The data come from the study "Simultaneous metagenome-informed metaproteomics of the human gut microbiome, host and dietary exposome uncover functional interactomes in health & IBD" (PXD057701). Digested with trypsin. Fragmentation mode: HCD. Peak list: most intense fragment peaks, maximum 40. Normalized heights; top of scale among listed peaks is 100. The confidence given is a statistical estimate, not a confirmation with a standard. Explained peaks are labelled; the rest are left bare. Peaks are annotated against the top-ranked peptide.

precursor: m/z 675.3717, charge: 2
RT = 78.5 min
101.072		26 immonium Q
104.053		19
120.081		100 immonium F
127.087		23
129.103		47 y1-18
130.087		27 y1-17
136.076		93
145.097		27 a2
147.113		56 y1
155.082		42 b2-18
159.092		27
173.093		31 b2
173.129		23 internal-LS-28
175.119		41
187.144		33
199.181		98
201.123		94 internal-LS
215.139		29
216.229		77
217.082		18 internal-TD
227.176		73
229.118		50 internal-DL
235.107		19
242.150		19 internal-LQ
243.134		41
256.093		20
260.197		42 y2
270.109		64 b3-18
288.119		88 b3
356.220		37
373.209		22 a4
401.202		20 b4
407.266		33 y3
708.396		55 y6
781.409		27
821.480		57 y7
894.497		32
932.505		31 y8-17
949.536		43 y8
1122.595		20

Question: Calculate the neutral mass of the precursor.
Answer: Evaluating 2 × (m/z − 1.00728) gives 1348.729 Da.

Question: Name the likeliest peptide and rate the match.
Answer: ATDLQLSDVFLK - 0.99

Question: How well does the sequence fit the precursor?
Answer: m/z calculated: 675.3692. Resulting error: +3.7 ppm.

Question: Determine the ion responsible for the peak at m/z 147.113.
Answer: That's y1 at m/z 147.113, in other words the last residue (K), charge 1+.

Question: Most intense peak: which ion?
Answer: It is immonium F at m/z 120.081: the immonium ion of phenylalanine.